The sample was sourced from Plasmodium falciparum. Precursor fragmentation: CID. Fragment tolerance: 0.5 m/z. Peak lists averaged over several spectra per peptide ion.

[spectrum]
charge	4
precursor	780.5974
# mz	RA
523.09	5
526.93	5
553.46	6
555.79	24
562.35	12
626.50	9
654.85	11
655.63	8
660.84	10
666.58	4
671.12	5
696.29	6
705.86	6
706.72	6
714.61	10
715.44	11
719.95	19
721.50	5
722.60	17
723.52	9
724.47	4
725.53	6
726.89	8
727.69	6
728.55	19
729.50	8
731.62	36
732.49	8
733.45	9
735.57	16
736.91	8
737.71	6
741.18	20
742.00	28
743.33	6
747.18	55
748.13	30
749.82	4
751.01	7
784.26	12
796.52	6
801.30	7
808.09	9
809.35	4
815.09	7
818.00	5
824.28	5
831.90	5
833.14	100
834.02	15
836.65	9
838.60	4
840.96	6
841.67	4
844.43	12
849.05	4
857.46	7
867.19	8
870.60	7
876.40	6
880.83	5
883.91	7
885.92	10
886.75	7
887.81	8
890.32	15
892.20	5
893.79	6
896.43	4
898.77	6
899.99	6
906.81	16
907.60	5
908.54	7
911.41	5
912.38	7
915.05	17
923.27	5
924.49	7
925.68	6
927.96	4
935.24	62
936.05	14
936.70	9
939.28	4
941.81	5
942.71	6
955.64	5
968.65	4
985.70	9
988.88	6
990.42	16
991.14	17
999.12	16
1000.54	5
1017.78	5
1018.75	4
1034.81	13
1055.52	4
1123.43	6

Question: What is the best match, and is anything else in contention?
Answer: GVMEHLEQQAQGFPEEFRDS(+79.97)PDVTHR
Estimated probability: 90%
Lower-ranked matches: GVMEHLEQQAQGFPEEFRDSPDVT(+79.97)HR, 5%
These differ only in where the modification sits.

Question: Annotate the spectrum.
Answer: y13+++ at 555.79; b10++ at 562.35; b11++ at 626.50; b12++ at 654.85; b13++ at 728.55; y13++ at 833.14; y15-H3PO4++ at 885.92; b8 at 924.49; y15++ at 935.24; y17-H3PO4++ at 985.70; y16++ at 999.12; y17++ at 1034.81; b10 at 1123.43

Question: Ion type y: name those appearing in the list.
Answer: y13, y15, y16 and y17.

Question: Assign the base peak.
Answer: The peak at m/z 833.14 is y13++: the last 13 residues (PEEFRDSPDVTHR), charge 2+.

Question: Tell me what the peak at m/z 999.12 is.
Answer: The peak at m/z 999.12 is y16++: the last 16 residues (QGFPEEFRDSPDVTHR), charge 2+.